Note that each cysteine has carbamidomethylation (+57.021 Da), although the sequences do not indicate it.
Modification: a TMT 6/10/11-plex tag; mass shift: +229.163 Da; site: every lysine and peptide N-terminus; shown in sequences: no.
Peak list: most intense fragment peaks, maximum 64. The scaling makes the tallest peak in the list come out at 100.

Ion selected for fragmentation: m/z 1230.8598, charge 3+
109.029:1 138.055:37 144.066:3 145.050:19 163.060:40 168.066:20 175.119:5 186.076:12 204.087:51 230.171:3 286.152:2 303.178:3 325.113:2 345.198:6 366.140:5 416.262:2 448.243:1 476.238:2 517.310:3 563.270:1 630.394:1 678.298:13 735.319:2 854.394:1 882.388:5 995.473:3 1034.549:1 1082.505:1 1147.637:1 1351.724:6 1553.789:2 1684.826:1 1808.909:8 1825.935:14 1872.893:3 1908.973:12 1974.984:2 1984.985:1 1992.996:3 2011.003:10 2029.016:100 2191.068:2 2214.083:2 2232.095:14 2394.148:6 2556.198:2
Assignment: DMSDGFISN[Glycan:HexNAc2Hex9]LTIQR
How sure: 0.90
Molecular formula: C145[13C]4H245N22[15N]O81S
Calculated monoisotopic mass: 3689.5585 Da
Mass error: -0.2 ppm
Share of listed intensity explained: 73%
From protein: Prolyl 4-hydroxylase subunit alpha-1 (P4HA1, P13674)
Taxon: Homo sapiens
Neutral mass: 3689.558 Da
Annotation: y1 at 175.12; y2 at 303.18; y3 at 416.26; y4 at 517.31; y5 at 630.39; b1 at 345.20; b2 at 476.24; b3 at 563.27; b4 at 678.30; b5 at 735.32; b6 at 882.39; b7 at 995.47; b8 at 1082.51; y2-NH3 at 286.15; a2 at 448.24; a6 at 854.39; HexNAc fragment oxonium at 138.06; HexNAc fragment oxonium at 144.07; HexNAc-2H2O oxonium at 168.07; HexNAc-H2O oxonium at 186.08; HexNAc oxonium at 204.09; HexHexNAc oxonium at 366.14; Y0 at 1825.94; Y1 at 2029.02; Y2 at 2232.10; Y3 at 2394.15; Y4 at 2556.20; cleaved tag at 230.17

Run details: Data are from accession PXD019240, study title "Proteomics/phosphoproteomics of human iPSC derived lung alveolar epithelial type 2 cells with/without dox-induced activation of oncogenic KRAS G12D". Sample organism: Homo sapiens. Proteolysis: trypsin. Instrument | Q Exactive HF-X. Fragment m/z values are singly charged equivalents where a charge could be assigned, and as recorded otherwise.